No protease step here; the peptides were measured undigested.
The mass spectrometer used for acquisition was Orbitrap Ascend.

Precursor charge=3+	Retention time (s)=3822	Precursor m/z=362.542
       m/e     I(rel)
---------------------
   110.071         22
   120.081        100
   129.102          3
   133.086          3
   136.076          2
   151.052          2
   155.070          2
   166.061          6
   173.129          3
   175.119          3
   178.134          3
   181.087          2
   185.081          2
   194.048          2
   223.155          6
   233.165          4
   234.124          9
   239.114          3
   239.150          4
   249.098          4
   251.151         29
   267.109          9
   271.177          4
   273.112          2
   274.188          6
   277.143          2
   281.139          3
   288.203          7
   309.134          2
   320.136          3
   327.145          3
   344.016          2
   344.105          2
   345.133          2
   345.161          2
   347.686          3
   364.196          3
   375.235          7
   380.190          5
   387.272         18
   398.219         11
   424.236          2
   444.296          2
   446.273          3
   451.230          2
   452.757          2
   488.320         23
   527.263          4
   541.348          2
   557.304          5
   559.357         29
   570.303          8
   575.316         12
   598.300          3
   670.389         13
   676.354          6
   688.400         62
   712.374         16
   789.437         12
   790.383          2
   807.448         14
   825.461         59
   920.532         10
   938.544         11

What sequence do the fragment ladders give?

The precursor m/z of 362.542 at charge 3+ translates to a neutral mass of 1084.604 Da.

y ladder (C-terminus first), start = water + proton (19.018):
y2 288.203: +269.185 = a gap consistent with L/I + R
y3 387.272: +99.069 = V
y4 488.320: +101.048 = T
y5 559.357: +71.037 = A
y6 688.400: +129.043 = E
y7 825.461: +137.061 = H
y8 938.544: +113.083 = L/I
MH+ - last y ion: 147.07 = F

Start at 1.007 (a proton) and follow the b series from the N-terminus:
b(n) 398.219: +397.212 = residues left unassigned
b(n) 527.263: +129.044 = E
b(n) 598.300: +71.037 = A

The steps fix FLHEATV<gap 269.185>, where a mass stands for residues that they leave open. L is written for L/I.

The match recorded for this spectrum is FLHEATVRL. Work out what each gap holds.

269.185 Da is RL, whose residues add up to 269.185.
Calculated mass 1084.603 Da; observed 1084.604 Da.

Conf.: confident, 99%
What each peak is:
110.07 → immonium H
120.08 → immonium F
223.16 → int(LH-CO)
233.17 → a2
239.11 → int(HE-CO)
249.10 → int(HE-H2O)
251.15 → int(LH)
267.11 → int(HE)
271.18 → y2-NH3
288.20 → y2
387.27 → y3
398.22 → b3
451.23 → int(LHEA)
488.32 → y4
527.26 → b4
541.35 → y5-H2O
559.36 → y5
570.30 → a5
598.30 → b5
670.39 → y6-H2O
688.40 → y6
807.45 → y7-H2O
825.46 → y7
920.53 → y8-H2O
938.54 → y8